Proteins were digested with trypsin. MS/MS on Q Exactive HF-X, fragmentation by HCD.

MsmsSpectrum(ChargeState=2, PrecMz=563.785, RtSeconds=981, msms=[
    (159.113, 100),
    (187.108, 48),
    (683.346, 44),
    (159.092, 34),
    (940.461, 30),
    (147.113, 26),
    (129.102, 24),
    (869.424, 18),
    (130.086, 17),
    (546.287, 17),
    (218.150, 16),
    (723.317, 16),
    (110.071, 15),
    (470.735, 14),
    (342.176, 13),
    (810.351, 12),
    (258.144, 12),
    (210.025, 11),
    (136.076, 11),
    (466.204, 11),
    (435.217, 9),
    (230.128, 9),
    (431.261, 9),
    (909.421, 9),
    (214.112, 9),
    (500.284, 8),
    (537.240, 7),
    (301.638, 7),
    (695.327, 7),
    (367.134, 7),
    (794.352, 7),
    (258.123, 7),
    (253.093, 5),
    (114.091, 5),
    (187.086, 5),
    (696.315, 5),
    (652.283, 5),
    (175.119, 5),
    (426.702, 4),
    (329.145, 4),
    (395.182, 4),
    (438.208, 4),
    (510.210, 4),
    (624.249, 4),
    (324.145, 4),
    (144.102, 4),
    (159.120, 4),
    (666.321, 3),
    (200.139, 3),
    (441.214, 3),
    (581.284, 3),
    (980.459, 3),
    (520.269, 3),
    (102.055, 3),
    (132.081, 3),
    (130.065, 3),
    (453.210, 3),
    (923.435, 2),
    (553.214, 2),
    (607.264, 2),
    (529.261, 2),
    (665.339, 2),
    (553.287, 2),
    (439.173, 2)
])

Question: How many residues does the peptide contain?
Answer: 10 amino acid residues.

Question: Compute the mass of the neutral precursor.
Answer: Result 1125.555 Da; calc: (m/z − 1.00728) × 2.

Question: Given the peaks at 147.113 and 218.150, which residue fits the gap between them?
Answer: The match is alanine (A): gap 71.037, residue mass 71.037.

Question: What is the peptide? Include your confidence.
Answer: SVAWHDNVAK
ID confidence: almost certain

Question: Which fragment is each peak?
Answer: immonium H = 110.071; y1-H2O = 129.102; y1-NH3 = 130.086; y1 = 147.113; immonium W = 159.092; a2 = 159.113; b2 = 187.108; y2-H2O = 200.139; y2 = 218.150; AW-CO internal = 230.128; HD internal = 253.093; AW internal = 258.123; b3 = 258.144; WH internal = 324.145; DNV internal = 329.145; y6++ = 342.176; HDN internal = 367.134; AWH internal = 395.182; y7-NH3++ = 426.702; y4 = 431.261; y7++ = 435.217; WHD internal = 439.173; HDNV internal = 466.204; y8++ = 470.735; AWHD internal = 510.210; y9++ = 520.269; y5-NH3 = 529.261; y5 = 546.287; WHDN internal = 553.214; a5 = 553.287; b5 = 581.284; y6-H2O = 665.339; y6-NH3 = 666.321; y6 = 683.346; b6 = 696.315; b7 = 810.351; y7 = 869.424; b8 = 909.421; y8-NH3 = 923.435; y8 = 940.461; b9 = 980.459

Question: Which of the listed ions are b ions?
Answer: b2, b3, b5, b6, b7, b8 and b9.